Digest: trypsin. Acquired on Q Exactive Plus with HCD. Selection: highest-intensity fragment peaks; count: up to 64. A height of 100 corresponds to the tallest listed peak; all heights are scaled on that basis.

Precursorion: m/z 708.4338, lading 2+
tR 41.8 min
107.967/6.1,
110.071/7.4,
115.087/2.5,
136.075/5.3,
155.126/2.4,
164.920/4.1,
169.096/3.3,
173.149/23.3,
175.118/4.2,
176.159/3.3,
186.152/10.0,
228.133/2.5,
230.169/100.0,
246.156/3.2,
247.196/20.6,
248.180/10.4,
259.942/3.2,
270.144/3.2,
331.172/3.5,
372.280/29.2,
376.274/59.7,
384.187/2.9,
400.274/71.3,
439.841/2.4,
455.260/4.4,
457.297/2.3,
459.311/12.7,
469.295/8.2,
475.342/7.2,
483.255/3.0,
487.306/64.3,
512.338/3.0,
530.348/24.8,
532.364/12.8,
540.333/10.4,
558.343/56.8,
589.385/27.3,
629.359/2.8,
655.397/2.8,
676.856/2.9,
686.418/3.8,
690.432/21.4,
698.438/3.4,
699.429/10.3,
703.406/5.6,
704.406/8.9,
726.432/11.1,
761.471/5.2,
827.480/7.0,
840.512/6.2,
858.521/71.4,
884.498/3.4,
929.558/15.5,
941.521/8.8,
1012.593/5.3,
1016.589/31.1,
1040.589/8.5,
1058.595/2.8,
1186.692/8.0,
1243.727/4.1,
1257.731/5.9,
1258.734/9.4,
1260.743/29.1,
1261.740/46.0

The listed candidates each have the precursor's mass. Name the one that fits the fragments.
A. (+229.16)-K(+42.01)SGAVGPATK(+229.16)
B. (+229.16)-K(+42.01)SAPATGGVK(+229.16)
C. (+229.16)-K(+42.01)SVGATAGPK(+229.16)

Option B. b and y ions matched: 6 for A, 18 for B and 7 for C.

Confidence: 0.90
Annotation: 376.274 = y1 | 475.342 = y2 | 532.364 = y3 | 589.385 = y4 | 690.432 = y5 | 761.471 = y6 | 858.521 = y7 | 929.558 = y8 | 1016.589 = y9 | 400.274 = b1 | 487.306 = b2 | 558.343 = b3 | 655.397 = b4 | 726.432 = b5 | 827.480 = b6 | 884.498 = b7 | 941.521 = b8 | 1040.589 = b9 | 840.512 = y7-H2O | 469.295 = b2-H2O | 540.333 = b3-H2O | 372.280 = a1 | 459.311 = a2 | 530.348 = a3 | 698.438 = a5 | 1012.593 = a9 | 699.429 = p-H2O++ | 169.096 = internal AP | 270.144 = internal PAT | 384.187 = internal PATGG | 483.255 = internal PATGGV | 230.169 = intact tag